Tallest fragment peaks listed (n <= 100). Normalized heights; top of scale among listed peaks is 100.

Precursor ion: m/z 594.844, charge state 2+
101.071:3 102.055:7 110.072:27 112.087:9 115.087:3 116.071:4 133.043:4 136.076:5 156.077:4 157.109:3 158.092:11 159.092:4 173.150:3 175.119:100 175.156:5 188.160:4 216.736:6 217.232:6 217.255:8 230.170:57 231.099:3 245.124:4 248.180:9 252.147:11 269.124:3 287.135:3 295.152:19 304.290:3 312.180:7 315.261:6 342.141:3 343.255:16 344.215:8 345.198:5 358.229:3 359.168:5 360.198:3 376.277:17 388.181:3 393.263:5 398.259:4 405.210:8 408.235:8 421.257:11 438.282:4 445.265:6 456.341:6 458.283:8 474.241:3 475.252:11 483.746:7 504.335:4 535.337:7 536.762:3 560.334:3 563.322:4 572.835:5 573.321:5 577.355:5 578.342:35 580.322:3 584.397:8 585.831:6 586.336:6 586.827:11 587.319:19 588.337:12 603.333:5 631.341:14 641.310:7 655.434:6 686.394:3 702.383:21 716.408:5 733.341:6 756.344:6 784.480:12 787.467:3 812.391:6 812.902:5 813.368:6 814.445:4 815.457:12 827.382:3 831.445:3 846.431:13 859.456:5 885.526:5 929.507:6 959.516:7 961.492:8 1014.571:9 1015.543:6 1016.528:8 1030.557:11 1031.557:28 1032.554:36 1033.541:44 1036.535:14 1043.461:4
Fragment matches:
ion	m/z
y1 +R	175.119
y3 +TE	405.210
y6 +QAE	733.341
y7 +L	846.431
b1 +[TMT6plex]-L	343.255
b2 +L	456.341
b3 +Q	584.397
b4 +A	655.434
b5 +E	784.480
b6 +T	885.526
b7 +E	1014.571
y1-H2O	157.109
y1-NH3	158.092
y2-NH3	287.135
y3-NH3	388.181
a1	315.261
precursor-H2O++	585.831
precursor-NH3++	586.336
imm(Q)	101.071
imm(E)	102.055
imm(R-NH3)	112.087
whole tag	230.170
What it could be:
  [TMT6plex]-LLQAETER | confident
Calculated monoisotopic mass: 1187.6713 Da
Backbone bonds with an ion: 7 of 7
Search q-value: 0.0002
Species: Rattus norvegicus
Order not shown by the fragments: none
Another precursor seems to contribute: [TMT6plex]-NMININSR [z=2] - b2 475.252, b3 588.337, b4 702.383, y6 716.408, b6 929.507

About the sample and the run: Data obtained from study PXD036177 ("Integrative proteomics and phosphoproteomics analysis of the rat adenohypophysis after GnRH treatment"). Material from Rattus norvegicus was analysed. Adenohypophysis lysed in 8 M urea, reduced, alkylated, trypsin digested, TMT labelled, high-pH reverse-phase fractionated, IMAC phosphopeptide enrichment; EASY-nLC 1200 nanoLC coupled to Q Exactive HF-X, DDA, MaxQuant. The sample: material: adenohypophysis; multiplexed conditions: negative control and GnRH (gonadorelin) treated. Cleaved with trypsin. The fragments were produced by HCD.